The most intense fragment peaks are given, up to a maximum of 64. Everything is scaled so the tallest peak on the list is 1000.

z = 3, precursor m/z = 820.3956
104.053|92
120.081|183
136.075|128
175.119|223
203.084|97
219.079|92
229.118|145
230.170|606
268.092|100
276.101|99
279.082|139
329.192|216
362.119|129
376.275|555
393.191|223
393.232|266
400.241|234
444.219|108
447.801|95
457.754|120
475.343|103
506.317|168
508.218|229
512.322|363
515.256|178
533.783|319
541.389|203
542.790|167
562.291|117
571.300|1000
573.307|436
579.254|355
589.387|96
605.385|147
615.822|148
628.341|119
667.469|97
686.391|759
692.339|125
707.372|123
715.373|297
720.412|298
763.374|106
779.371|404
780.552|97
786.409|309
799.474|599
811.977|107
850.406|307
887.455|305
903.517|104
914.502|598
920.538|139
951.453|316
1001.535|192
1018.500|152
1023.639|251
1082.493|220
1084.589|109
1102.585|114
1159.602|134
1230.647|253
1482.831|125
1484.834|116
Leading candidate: (tmt)-DLDLIDSTGAM(ox)MTASLADAM(ox)R, 90%; (tmt)-DLDLIDSTGAMM(ox)TASLADAM(ox)R, 5%
Mods: a TMT 6/10/11-plex tag on the N-terminus, oxidation on M11 and oxidation on M20
Matched intensity: 54%
Backbone bonds with an ion: 17 of 20
Protein: Glycine betaine ABC transporter substrate-binding protein (DQK91_03140, A0A6P1ZJF1)
Taxon: Oceanidesulfovibrio marinus
Neutral mass: 2458.165 Da
Residues whose order the peaks leave open: D1-D3, A19-M20
What each peak is, assuming the first: M immonium = 104.053, y1 = 175.119, tag ion = 230.170, internal GAM(ox) = 276.101, y3-64 = 329.192, y3 = 393.191, y4-64 = 444.219, y4 = 508.218, y5-64 = 515.256, b3 = 573.307, y5 = 579.254, y6-64 = 628.341, b4 = 686.391, y6 = 692.339, y7-64 = 715.373, y7 = 779.371, y8-64 = 786.409, b5 = 799.474, y8 = 850.406, y9-64 = 887.455, b6 = 914.502, y9 = 951.453, b7 = 1001.535, y10-64 = 1018.500, y10 = 1082.493, b8 = 1102.585, b9 = 1159.602, b10 = 1230.647

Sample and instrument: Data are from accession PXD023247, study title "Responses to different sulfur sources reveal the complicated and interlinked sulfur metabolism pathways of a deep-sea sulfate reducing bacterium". The sample material stems from Oceanidesulfovibrio marinus. Recorded for this sample: run type: fraction series; strain: CS1; material: cells. The protease used was trypsin. Precursors were fragmented using HCD; instrument: Q Exactive Plus.